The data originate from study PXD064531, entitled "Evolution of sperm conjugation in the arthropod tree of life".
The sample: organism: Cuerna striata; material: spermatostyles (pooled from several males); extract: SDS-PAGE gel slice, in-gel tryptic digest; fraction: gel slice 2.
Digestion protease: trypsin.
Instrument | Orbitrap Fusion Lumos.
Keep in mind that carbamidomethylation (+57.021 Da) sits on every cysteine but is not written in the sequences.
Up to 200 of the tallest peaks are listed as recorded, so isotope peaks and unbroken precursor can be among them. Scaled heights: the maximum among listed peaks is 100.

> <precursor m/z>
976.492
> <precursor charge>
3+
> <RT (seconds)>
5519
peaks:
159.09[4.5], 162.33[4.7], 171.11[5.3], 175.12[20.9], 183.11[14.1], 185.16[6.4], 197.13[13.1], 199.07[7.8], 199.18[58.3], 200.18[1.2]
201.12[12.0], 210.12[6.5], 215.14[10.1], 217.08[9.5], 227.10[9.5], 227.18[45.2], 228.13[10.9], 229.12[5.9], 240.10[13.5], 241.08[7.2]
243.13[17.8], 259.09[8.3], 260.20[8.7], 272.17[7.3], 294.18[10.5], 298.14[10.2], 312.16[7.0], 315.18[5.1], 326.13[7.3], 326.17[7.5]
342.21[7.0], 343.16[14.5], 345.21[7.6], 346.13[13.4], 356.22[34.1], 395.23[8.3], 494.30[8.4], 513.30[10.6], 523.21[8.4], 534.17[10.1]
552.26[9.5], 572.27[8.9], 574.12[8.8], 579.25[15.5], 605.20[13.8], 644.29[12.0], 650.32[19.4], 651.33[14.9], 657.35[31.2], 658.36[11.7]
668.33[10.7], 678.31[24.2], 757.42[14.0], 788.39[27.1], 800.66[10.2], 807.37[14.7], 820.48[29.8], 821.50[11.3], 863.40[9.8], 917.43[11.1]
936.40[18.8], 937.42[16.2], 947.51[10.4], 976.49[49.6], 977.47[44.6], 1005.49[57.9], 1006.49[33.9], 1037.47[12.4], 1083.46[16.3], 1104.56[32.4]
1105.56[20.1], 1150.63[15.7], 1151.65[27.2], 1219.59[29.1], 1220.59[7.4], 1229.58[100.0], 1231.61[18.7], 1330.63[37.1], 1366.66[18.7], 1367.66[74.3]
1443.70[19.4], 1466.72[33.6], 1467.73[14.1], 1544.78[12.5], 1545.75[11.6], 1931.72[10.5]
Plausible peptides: {"ILEVSEEQLNDLTLTPNTEHVEEFK": 0.90}
Mods: none; Chemical formula: C128H203N31O47; Calculated monoisotopic mass: 2926.4448 Da; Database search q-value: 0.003; Order not shown by the fragments: V4-L12, P16-T18, F24-K25
Fragment annotation: 294.18 is y2+ | 552.26 is y4+ | 326.17 is y5++ | 788.39 is y6+ | 917.43 is y7+ | 1229.58 is y10+ | 1330.63 is y11+ | 1443.70 is y12+ | 1544.78 is y13+ | 227.18 is b2+ | 356.22 is b3+ | 1366.66 is b12-NH3+ | 1466.72 is b13-H2O+ | 199.18 is a2+ | 976.49 is p+++ | 343.16 is int LND | 346.13 is int SEE | 579.25 is int PNTEH | 200.18 is a2+ iso1 | 1467.73 is b13-H2O+ iso1